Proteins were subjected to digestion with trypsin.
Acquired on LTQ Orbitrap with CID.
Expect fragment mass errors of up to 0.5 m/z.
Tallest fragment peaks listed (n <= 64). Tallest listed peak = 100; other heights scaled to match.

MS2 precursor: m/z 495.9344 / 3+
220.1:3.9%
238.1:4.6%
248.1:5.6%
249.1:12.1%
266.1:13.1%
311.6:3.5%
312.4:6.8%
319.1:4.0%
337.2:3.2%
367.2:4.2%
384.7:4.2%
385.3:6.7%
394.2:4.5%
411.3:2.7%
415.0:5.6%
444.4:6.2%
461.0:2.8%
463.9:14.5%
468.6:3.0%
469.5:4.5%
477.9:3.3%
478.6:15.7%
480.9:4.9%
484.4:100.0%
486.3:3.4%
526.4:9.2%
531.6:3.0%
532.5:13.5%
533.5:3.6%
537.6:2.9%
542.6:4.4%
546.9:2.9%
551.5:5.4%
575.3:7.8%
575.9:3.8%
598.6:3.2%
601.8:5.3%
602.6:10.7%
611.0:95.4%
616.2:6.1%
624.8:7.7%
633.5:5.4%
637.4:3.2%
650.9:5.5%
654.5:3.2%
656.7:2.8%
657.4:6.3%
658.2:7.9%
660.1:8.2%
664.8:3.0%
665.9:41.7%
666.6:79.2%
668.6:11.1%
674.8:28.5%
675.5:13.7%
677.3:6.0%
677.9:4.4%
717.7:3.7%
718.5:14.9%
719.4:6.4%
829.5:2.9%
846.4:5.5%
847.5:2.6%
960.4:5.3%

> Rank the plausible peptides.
{"HQAGK[Label:2H(4)]NQWFFSK[Label:2H(4)]": "99%"}

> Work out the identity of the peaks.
{"249.1": "b2-NH3+", "266.1": "b2+", "337.2": "b3+", "385.3": "y3+", "394.2": "b4+", "477.9": "b8++", "480.9": "y7++", "526.4": "b5+", "532.5": "y4+", "533.5": "y4+ isotope", "546.9": "y8++", "551.5": "b9++", "611.0": "y10++", "665.9": "y11-H2O++", "668.6": "b11++", "674.8": "y11++", "718.5": "y5+", "719.4": "y5+ isotope", "846.4": "y6+", "847.5": "y6+ isotope"}

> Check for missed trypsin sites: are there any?
None present.

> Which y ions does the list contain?
y3, y4, y5, y6, y7, y8, y10 and y11.